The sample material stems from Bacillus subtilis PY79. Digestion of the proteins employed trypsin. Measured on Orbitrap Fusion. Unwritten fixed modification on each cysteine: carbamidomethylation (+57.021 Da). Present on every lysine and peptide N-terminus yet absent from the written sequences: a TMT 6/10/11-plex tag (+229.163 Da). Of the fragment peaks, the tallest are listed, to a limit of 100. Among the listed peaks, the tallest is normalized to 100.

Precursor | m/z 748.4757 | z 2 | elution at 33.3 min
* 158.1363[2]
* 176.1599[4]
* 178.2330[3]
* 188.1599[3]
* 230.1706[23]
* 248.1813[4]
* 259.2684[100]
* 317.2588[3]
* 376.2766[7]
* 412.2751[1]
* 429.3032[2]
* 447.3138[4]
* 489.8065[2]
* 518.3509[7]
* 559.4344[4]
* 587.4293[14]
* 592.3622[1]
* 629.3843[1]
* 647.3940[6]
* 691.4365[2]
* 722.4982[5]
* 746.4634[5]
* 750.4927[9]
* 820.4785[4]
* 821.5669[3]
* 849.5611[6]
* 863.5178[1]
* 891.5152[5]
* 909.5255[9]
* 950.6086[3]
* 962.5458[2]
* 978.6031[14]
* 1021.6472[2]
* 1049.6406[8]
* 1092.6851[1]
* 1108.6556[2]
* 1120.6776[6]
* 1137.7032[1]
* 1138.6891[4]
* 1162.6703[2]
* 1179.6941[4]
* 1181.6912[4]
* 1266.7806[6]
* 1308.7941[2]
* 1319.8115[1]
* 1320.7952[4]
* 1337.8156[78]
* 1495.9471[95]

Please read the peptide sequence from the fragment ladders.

The 2+ precursor ion, m/z 748.4757, has neutral mass 1494.937 Da.

y ions in order from the C-terminus, measured from water plus a proton (19.018):
y1 376.2766: +357.2588 = K(+229.16)
y2 447.3138: +71.0372 = A
y3 518.3509: +71.0371 = A
y4 647.3940: +129.0431 = E
y5 746.4634: +99.0694 = V
y6 909.5255: +163.0621 = Y
MH+ - last y ion: 586.42 = K(+229.16) with the terminal +229.16

b ions read from the N-terminal end; the starting point is a proton (1.007):
b1 587.4293: +586.4220 = K(+229.16) with the terminal +229.16
b2 750.4927: +163.0634 = Y
b3 849.5611: +99.0684 = V
b4 978.6031: +129.0420 = E
b5 1049.6406: +71.0375 = A
b6 1120.6776: +71.0370 = A
MH+ minus water minus the last b ion: 357.26 = K(+229.16)

The peptide comes out as KYVEAAK, calculated mass 1494.938 Da.

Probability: 99%
Assignments: 376.2766 y1+, 447.3138 y2+, 518.3509 y3+, 647.3940 y4+, 746.4634 y5+, 909.5255 y6+, 587.4293 b1+, 750.4927 b2+, 849.5611 b3+, 978.6031 b4+, 489.8065 b4++, 1049.6406 b5+, 1120.6776 b6+, 429.3032 y2-H2O+, 629.3843 y4-H2O+, 891.5152 y6-H2O+, 559.4344 a1+, 722.4982 a2+, 821.5669 a3+, 950.6086 a4+, 1021.6472 a5+, 1092.6851 a6+, 1495.9471 prec+, 230.1706 whole tag